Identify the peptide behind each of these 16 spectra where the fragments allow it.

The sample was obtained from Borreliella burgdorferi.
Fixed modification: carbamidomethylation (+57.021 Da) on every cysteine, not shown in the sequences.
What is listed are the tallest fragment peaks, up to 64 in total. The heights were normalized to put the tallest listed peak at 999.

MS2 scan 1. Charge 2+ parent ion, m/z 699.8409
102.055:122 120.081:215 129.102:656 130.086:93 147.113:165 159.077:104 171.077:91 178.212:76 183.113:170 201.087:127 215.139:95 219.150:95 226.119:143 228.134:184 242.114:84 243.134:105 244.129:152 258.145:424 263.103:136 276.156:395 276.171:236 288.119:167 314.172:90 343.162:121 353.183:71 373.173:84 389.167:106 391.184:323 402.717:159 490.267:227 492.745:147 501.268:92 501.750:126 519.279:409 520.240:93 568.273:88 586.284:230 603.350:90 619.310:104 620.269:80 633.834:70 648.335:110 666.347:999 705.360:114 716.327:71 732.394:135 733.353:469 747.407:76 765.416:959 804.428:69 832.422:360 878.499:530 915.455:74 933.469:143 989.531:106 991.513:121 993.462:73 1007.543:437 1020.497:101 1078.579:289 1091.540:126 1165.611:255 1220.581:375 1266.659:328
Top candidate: INN[+0.9840]KFN[+0.9840]KFN[+0.9840]EK
Confidence: high, 90%
Chemical formula: C63H95N15O21 | Mass error: -11.0 ppm | Order not fixed by the main ion series: I1-N2, K4-N6, K7-F8
Peak annotations:
imm. E	102.06
imm. F	120.08
y1-H2O	129.10
y1-NH3	130.09
y1	147.11
b2	228.13
y2-H2O	258.15
y2	276.16
b3	343.16
y3-H2O	373.17
y3	391.18
y4-H2O	520.24
y9^2	586.28
y5-H2O	648.34
y5	666.35
a6	705.36
b6-NH3	716.33
b6	733.35

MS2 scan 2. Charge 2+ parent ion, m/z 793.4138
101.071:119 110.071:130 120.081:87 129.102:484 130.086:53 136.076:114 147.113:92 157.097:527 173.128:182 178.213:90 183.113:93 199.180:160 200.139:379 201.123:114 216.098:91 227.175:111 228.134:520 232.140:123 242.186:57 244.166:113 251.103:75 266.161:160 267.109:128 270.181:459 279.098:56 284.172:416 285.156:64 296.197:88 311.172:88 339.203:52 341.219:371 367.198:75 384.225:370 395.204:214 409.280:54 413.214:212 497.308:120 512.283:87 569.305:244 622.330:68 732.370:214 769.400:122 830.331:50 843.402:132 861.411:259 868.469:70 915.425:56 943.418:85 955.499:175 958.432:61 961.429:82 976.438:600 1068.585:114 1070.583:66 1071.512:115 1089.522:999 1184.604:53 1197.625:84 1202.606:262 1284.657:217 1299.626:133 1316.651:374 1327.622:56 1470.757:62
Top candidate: [+42.0106]-LIN[+0.9840]ILDEYGVEHK
Confidence: moderate, 80%
Alternative assignments: [+42.0106]-LINILDEYGVEHK with an M+1 precursor (very low, 10%)
The 1 Da shift has two readings: isotope or deamidation.
Peak annotations (first sequence):
imm. H	110.07
y1-H2O	129.10
y1-NH3	130.09
imm. Y	136.08
y1	147.11
internal GV	157.10
internal IL-CO	199.18
internal IL	227.18
y2-H2O	266.16
internal EH	267.11
y2	284.17
y3-H2O	395.20
y3	413.21
y4	512.28
y5	569.31
y6	732.37
y7-H2O	843.40
y7	861.41
y8-H2O	958.43
y8	976.44
y9-H2O	1071.51
y9	1089.52
y10-H2O	1184.60
y10	1202.61
y11-H2O	1299.63

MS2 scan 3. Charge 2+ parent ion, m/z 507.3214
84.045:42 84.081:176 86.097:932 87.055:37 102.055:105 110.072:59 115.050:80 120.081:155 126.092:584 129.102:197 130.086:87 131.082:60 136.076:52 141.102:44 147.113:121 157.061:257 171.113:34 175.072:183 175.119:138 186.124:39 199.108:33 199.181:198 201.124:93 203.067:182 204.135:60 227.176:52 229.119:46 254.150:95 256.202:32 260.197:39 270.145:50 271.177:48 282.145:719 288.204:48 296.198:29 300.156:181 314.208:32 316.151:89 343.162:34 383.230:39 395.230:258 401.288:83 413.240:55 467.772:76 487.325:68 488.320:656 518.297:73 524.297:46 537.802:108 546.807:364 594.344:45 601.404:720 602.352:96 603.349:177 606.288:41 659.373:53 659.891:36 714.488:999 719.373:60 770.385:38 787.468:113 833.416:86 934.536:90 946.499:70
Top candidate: [+42.0106]-EKLISLIR
Confidence: very high, 99%
Chemical formula: C46H84N12O13 | Mass error: +0.2 ppm | Order not fixed by the main ion series: E1-K2
Peak annotations:
imm. E-H2O	84.05
imm. K-NH3	84.08
imm. L/I	86.10
imm. E	102.06
y1	175.12
internal LI-CO	199.18
internal IS	201.12
internal LI	227.18
y2-NH3	271.18
b2-H2O	282.15
y2	288.20
internal LIS-H2O	296.20
b2	300.16
internal LIS	314.21
b3-H2O	395.23
y3	401.29
b3	413.24
y4	488.32
y5	601.40
y6	714.49

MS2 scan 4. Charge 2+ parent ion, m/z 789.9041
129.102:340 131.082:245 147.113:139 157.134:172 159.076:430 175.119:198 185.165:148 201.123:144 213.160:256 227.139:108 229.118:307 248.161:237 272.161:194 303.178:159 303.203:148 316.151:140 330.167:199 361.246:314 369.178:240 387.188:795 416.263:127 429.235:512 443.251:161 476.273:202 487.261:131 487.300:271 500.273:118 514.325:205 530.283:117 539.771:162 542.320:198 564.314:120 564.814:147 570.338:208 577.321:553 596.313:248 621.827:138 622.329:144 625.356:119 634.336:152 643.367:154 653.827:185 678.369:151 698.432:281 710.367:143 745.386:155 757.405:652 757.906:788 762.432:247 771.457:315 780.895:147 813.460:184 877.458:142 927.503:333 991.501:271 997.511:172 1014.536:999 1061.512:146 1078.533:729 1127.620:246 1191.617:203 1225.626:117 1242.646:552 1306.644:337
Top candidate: SAIDLSNDKM[+15.9949]ALQR with an M+1 precursor
Confidence: very high, 99%
Chemical formula: C64H112N20O24S | Order not fixed by the main ion series: S1-A2
Peak annotations:
a2	131.08
b2	159.08
y1	175.12
b3	272.16
y2	303.18
internal DLS	316.15
b4-H2O	369.18
b4	387.19
y3	416.26
internal IDLS	429.24
y4	487.30
b5	500.27
y9^2	539.77
y10-CH4SO^2	564.31
y10-CH4SO^2+i	564.81
y5-CH4SO	570.34
y10^2	596.31
y11-CH4SO^2	621.83
y11-CH4SO^2+i	622.33
y5	634.34
y11^2	653.83
y12-CH4SO^2	678.37
y6-CH4SO	698.43
y12^2	710.37
prec-CH4SO^2	757.41
prec-CH4SO^2+i	757.91
y6	762.43
prec-NH3^2	780.90
y7-CH4SO	813.46
y7	877.46
y8-CH4SO	927.50
y8	991.50
y9-CH4SO	1014.54
y9-NH3	1061.51
y9	1078.53
y10-CH4SO	1127.62
y10	1191.62
y11-CH4SO	1242.65
y11	1306.64

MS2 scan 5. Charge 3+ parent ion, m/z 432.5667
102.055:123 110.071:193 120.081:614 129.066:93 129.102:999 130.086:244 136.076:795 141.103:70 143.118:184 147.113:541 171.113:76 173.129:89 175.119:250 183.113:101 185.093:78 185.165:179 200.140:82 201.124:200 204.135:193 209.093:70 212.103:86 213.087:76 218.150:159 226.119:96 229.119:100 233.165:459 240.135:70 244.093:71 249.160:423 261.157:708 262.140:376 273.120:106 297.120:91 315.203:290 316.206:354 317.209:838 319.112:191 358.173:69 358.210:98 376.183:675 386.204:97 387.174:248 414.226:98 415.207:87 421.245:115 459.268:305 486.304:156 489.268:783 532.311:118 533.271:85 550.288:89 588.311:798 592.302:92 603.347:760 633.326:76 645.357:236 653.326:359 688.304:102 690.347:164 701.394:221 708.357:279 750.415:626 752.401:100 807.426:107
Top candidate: KALT[+79.9663]IISINN[+0.9840]K
Confidence: low, 50%
Alternative assignments: KALT[+79.9663]IISIN[+0.9840]NK (very low, 35%)
The doubt is over which residue is modified.
Peak annotations (first sequence):
y1-H2O	129.10
y1-NH3	130.09
y1	147.11
b2-NH3	183.11
b2	200.14
y2	262.14
y3-H2O	358.17
y3	376.18
y4	489.27

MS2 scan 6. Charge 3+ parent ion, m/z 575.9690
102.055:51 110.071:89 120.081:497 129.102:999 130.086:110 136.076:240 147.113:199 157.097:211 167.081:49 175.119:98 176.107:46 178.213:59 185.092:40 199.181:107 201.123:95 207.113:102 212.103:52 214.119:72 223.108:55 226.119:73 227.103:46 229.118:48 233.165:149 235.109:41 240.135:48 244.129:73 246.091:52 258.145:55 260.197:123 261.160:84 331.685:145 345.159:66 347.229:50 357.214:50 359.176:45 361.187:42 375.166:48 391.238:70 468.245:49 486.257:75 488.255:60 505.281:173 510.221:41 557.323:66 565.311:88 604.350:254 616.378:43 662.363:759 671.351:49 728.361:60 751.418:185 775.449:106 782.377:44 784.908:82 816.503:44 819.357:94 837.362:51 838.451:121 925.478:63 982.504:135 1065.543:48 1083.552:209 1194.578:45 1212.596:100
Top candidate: [+42.0106]-ILDKETGSSFVNMIK with an M+2 precursor
Confidence: very high, 99%
Chemical formula: C76H126N18O25S | Order not fixed by the main ion series: D3-K4
Peak annotations:
imm. E	102.06
imm. F	120.08
y1-H2O	129.10
y1-NH3	130.09
y1	147.11
y2	260.20
internal VNM	345.16
internal LDK	357.21
internal NMI	359.18
internal FVN	361.19
y3	391.24
internal LDKE	486.26
y4-NH3	488.26
y4	505.28
y5	604.35
y13^2	728.36
y6	751.42
y14^2	784.91
y7	838.45
y8	925.48
y9	982.50
y10-H2O	1065.54
y10	1083.55
y11-H2O	1194.58
y11	1212.60

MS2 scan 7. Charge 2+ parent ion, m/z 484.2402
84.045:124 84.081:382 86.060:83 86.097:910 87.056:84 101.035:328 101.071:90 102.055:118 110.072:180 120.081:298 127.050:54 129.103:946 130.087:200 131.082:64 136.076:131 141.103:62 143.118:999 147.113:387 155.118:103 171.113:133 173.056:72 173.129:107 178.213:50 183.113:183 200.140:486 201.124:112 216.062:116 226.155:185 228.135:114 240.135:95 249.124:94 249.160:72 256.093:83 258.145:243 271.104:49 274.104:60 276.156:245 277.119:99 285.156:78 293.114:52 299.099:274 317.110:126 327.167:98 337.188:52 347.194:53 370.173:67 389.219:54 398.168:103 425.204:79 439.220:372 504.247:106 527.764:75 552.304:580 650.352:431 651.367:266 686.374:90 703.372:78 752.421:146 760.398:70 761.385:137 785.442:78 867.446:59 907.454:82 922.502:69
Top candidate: [+42.0106]-GDTVLYEK with an M+1 precursor
Confidence: high, 90%
Chemical formula: C43H67N9O16 | Order not fixed by the main ion series: none
Peak annotations:
imm. E-H2O	84.05
imm. K-NH3	84.08
imm. L/I	86.10
imm. E	102.06
y1-H2O	129.10
y1-NH3	130.09
imm. Y	136.08
y1	147.11
y2-H2O	258.15
y2	276.16
y3	439.22
y4	552.30
y5	651.37
y6	752.42
y7	867.45

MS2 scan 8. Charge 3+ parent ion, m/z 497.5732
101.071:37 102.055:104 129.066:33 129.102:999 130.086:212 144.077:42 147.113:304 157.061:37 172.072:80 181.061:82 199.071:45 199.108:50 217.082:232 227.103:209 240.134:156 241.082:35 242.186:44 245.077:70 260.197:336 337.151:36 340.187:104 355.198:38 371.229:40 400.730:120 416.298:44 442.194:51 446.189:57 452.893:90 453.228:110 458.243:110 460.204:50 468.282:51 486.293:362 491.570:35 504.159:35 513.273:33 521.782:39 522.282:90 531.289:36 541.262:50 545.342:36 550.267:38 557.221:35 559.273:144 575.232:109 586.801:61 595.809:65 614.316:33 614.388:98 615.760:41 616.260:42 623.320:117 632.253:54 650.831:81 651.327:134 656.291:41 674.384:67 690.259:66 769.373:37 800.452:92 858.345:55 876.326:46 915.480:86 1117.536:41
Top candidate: DEKSDN[+0.9840]GEKPEIK with an M+1 precursor
Confidence: very high, 99%
Chemical formula: C61H100N16O27 | Order not fixed by the main ion series: D1-E2, G7-E8, P10-E11
Peak annotations:
imm. E	102.06
y1-H2O	129.10
y1-NH3	130.09
y1	147.11
internal PE-CO	199.11
a2	217.08
internal PE	227.10
y2-H2O	242.19
b2	245.08
y2	260.20
internal PEI	340.19
internal EKP	355.20
y3-H2O	371.23
y7^2	400.73
b4-H2O	442.19
internal KSDN[+0.9840]	446.19
y8^2	458.24
b4	460.20
y4-H2O	468.28
y4	486.29
y10-H2O^2	550.27
b5-H2O	557.22
y10^2	559.27
b5	575.23
y11-H2O^2	614.32
y5	614.39
b11^2	615.76
b11^2+i	616.26
y11^2	623.32
b6	690.26
y7	800.45
b8	876.33
y8	915.48
y10	1117.54

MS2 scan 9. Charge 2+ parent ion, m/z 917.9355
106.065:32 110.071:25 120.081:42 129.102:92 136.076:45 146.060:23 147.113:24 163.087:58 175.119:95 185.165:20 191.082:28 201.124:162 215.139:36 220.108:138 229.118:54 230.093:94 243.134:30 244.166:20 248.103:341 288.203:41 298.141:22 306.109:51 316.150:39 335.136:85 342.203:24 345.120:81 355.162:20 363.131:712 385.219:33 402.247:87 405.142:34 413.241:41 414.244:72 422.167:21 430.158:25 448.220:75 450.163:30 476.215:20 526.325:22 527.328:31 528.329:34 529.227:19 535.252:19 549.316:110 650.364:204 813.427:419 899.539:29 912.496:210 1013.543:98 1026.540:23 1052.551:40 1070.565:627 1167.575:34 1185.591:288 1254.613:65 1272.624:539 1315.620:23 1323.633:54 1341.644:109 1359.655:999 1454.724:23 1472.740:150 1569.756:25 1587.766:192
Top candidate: [+42.0106]-W[+15.9949]DISSDGTVYTFNLR with an M+3 precursor
Confidence: very high, 99%
Chemical formula: C82H118N20O28 | Order not fixed by the main ion series: none
Peak annotations:
imm. F	120.08
imm. Y	136.08
y1	175.12
internal IS	201.12
internal DI	229.12
y2	288.20
internal DIS-H2O	298.14
internal DIS	316.15
y3-NH3	385.22
y3	402.25
y4	549.32
y5	650.36
y6	813.43
y7	912.50
y8	1013.54
y9-H2O	1052.55
y9	1070.57
y10-H2O	1167.58
y10	1185.59
y11-H2O	1254.61
y11	1272.62
y12-H2O	1341.64
y12	1359.66
y13-H2O	1454.72
y13	1472.74
y14-H2O	1569.76
y14	1587.77

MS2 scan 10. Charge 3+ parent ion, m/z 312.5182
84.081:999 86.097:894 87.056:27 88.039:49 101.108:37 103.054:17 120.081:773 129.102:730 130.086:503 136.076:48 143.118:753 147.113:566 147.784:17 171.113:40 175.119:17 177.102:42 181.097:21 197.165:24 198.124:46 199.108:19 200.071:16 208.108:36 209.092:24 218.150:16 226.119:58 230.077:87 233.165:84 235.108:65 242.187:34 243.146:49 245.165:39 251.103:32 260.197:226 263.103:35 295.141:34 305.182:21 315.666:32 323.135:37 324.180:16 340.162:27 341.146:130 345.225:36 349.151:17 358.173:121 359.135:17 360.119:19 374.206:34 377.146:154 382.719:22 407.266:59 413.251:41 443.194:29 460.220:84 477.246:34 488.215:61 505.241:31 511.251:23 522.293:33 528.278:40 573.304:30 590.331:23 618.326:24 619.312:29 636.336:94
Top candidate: no peptide assigned

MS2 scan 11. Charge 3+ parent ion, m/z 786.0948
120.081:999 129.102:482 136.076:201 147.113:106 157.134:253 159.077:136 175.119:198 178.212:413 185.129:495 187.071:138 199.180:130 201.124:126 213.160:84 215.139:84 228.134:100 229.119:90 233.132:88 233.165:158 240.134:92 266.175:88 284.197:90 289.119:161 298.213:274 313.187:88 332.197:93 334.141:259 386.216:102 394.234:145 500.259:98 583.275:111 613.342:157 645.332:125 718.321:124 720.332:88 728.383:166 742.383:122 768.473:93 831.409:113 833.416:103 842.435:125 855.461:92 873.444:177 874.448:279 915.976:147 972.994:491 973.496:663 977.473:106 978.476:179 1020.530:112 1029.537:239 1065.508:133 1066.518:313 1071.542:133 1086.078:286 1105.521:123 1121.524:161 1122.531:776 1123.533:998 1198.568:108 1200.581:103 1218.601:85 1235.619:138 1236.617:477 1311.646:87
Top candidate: AILINFIDRVESELELNPNR with an M+1 precursor
Confidence: high, 90%
Chemical formula: C104H171N29O33 | Order not fixed by the main ion series: A1-I2, I7-D8, R9-V10, S12-E13, P18-N19
Peak annotations:
imm. F	120.08
a2	157.13
y1	175.12
b2	185.13
b3	298.21
y3	386.22
y4	500.26
y5	613.34
y12^2	728.38
y6	742.38
b7-NH3	768.47
y14^2	842.44
y7	855.46
y15^2	915.98
y16^2	972.99
y16^2+i	973.50
y17-H2O^2	1020.53
y17^2	1029.54
y9	1071.54
y18^2	1086.08
y10	1200.58

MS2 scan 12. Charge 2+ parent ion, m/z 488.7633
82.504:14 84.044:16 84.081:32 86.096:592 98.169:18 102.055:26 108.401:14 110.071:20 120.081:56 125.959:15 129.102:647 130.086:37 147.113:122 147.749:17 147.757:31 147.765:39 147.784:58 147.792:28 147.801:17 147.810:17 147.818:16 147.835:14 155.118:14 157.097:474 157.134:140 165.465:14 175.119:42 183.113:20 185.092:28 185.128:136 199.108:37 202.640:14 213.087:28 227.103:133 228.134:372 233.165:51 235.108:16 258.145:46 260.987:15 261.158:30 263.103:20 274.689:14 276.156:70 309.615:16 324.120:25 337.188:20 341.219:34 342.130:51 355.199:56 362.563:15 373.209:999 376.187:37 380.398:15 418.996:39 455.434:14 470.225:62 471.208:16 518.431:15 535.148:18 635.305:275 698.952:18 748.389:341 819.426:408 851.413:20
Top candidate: [+42.0106]-LALFDPEK with an M+2 precursor
Confidence: high, 90%
Chemical formula: C46H71N9O14 | Order not fixed by the main ion series: F4-D5
Peak annotations:
imm. E-H2O	84.04
imm. K-NH3	84.08
imm. L/I	86.10
imm. E	102.06
imm. F	120.08
y1-H2O	129.10
y1-NH3	130.09
y1	147.11
internal AL-CO	157.13
internal DP-CO	185.09
internal AL	185.13
internal PE-CO	199.11
internal DP	213.09
internal PE	227.10
internal LF-CO	233.17
internal FD-CO	235.11
y2-H2O	258.15
internal LF	261.16
internal FD	263.10
y2	276.16
internal DPE-H2O	324.12
internal DPE	342.13
y3-H2O	355.20
y3	373.21
internal LFD	376.19
y4-H2O	470.23
y4-NH3	471.21
y5	635.31
y6	748.39
y7	819.43

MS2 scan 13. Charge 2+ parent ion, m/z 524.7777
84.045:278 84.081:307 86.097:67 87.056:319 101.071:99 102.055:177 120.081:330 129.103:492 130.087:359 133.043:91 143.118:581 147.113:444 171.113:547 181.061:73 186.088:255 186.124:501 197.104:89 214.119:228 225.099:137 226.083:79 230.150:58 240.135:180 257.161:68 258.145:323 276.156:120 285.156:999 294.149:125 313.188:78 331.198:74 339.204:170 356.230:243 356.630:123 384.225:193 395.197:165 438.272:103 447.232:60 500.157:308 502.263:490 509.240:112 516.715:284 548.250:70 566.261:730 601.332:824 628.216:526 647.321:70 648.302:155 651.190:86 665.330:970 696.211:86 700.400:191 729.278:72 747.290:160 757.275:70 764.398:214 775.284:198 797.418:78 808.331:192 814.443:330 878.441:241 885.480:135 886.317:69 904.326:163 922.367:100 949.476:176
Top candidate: VANVVGNTM[+15.9949]K
Confidence: very high, 99%
Chemical formula: C43H77N13O15S | Mass error: +2.4 ppm | Order not fixed by the main ion series: none
Peak annotations:
imm. K-NH3	84.08
imm. N	87.06
y1-H2O	129.10
y1-NH3	130.09
a2	143.12
y1	147.11
b2	171.11
y2-CH4SO	230.15
a3	257.16
b3	285.16
y2	294.15
internal NVV	313.19
y3-CH4SO	331.20
a4	356.23
b4	384.23
y3	395.20
y5-CH4SO	502.26
y4	509.24
y5-H2O	548.25
y5	566.26
y6-CH4SO	601.33
y6-H2O	647.32
y6-NH3	648.30
y6	665.33
y7-CH4SO	700.40
y7	764.40
y8-CH4SO	814.44
y8	878.44
y9-CH4SO	885.48
y9	949.48

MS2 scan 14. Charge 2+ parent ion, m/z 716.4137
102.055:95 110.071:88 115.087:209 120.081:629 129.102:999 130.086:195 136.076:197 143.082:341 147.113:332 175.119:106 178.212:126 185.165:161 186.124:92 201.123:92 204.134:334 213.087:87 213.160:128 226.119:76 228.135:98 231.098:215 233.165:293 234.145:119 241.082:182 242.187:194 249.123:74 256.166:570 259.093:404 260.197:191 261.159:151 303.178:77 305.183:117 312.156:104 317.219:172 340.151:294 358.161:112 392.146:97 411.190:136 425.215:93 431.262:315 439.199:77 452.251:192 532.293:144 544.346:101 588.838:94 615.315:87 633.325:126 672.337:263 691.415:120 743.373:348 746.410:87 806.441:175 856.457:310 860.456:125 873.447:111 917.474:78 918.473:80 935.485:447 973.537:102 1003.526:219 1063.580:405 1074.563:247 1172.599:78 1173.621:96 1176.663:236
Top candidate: [+42.0106]-VILKEDFINLGK with an M+1 precursor
Confidence: very high, 99%
Chemical formula: C67H111N15O19 | Order not fixed by the main ion series: V1-I2
Peak annotations:
imm. E	102.06
imm. F	120.08
y1-H2O	129.10
y1-NH3	130.09
y1	147.11
y2-H2O	186.12
y2	204.13
y3	317.22
internal EDF	392.15
y4	431.26
y9^2	532.29
y5	544.35
y10^2	588.84
y6	691.42
y7	806.44
y8-H2O	917.47
y8-H2O+i	918.47
y8	935.49
y9	1063.58
y10	1176.66

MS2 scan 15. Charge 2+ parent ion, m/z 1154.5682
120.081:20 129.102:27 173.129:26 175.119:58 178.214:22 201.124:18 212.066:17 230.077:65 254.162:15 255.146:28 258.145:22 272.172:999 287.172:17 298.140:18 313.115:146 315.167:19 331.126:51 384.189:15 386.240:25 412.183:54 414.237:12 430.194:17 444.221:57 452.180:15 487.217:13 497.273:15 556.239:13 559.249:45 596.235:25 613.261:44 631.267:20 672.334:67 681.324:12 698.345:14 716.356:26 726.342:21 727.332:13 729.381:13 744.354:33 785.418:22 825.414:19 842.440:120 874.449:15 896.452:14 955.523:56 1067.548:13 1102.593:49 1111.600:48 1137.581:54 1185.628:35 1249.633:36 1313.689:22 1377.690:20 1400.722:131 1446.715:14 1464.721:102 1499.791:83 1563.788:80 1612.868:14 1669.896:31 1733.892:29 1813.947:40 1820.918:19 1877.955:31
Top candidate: NDTVGSGIVSQM[+15.9949]FLGILDGDPR with an M+1 precursor
Confidence: very high, 99%
Chemical formula: C98H159N27O35S | Order not fixed by the main ion series: N1-D2, G19-D20
Peak annotations:
imm. F	120.08
internal TV-CO	173.13
y1	175.12
internal TV	201.12
b2-H2O	212.07
b2	230.08
y2-H2O	254.16
y2-NH3	255.15
internal TVG	258.15
y2	272.17
b3-H2O	313.12
internal VSQ	315.17
b3	331.13
b4-H2O	412.18
b4	430.19
y4	444.22
b5	487.22
b6-H2O	556.24
y5	559.25
b7-H2O	613.26
b7	631.27
y6	672.33
a8	716.36
b8-H2O	726.34
b8-NH3	727.33
b8	744.35
y7	785.42
b9-H2O	825.41
y8	842.44
y9	955.52
y10	1102.59
y11-CH4SO	1185.63
y11	1249.63
y12-CH4SO	1313.69
y12	1377.69
y13-CH4SO	1400.72
y13-H2O	1446.72
y13	1464.72
y14-CH4SO	1499.79
y14	1563.79
y15-CH4SO	1612.87
y16-CH4SO	1669.90
y16	1733.89
y18-CH4SO	1813.95
y17	1820.92
y18	1877.96

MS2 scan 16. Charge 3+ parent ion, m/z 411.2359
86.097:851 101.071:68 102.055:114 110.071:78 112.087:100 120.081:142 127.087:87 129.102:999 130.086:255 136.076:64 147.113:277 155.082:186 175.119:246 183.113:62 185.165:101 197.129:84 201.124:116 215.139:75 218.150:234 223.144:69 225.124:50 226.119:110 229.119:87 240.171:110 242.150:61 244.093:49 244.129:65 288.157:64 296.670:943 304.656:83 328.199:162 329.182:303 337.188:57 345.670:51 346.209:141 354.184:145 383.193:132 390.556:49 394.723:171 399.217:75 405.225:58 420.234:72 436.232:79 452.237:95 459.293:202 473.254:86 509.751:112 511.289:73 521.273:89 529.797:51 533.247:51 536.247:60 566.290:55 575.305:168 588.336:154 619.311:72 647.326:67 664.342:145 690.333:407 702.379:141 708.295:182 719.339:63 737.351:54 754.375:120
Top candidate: no reliable match